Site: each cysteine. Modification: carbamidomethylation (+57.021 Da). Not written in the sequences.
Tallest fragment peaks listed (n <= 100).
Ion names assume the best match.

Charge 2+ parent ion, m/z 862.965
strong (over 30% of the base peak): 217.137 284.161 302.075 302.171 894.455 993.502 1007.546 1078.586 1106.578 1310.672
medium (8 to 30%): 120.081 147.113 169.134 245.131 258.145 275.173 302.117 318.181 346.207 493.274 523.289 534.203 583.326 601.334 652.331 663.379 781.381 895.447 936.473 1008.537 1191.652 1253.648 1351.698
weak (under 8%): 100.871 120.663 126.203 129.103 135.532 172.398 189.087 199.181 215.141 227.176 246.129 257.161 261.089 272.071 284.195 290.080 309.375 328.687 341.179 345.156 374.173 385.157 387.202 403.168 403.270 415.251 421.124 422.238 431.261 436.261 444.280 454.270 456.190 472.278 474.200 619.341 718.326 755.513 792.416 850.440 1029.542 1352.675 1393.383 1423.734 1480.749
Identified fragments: 120.08 immonium F; 147.11 y(1); 189.09 b(2); 199.18 internal LL-CO; 227.18 internal LL; 257.16 y(2)-H2O; 258.15 y(2)-NH3; 275.17 y(2); 284.16 b(3)-H2O; 284.20 internal LLG; 302.17 b(3); 318.18 internal LGF; 346.21 y(3); 415.25 b(4); 431.26 internal LLGF; 444.28 a(5); 454.27 b(5)-H2O; 472.28 b(5); 493.27 y(4); 601.33 b(6)-H2O; 619.34 b(6); 663.38 y(6); 792.42 y(7); 936.47 y(9); 993.50 y(10); 1106.58 y(11); 1253.65 y(12); 1310.67 y(13); 1423.73 y(14)
Potential peptides: {"STLLGFLGGSEGLFAQK": "very strong"}
PTMs: none; Chemical formula: C79H125N19O24; Calculated monoisotopic mass: 1723.9145 Da; Matched intensity: 53%; Backbone bonds with an ion: 13 of 16; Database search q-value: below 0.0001; Precursor neutral mass: 1723.915 Da; Order not fixed by the main ion series: S1-T2, G9-S10, G12-L13
Probably co-isolated: LMECLAILEETFQK (2+, m/z 862.93): 245.13 b(2); 374.17 b(3); 422.24 y(3); 523.29 y(4); 534.20 b(4); 652.33 y(5); 718.33 b(6); 894.46 y(7); 1191.65 y(10)

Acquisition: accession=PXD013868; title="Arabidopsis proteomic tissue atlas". The origin of the sample is Arabidopsis thaliana. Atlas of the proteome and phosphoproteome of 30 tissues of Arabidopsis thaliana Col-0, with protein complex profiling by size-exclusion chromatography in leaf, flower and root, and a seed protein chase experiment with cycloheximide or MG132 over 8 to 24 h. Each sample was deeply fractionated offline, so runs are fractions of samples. Recorded for this sample: strain: Columbia-0; genotype: wild type. The peptides result from digestion with trypsin. Recorded with HCD fragmentation (instrument: Q Exactive HF).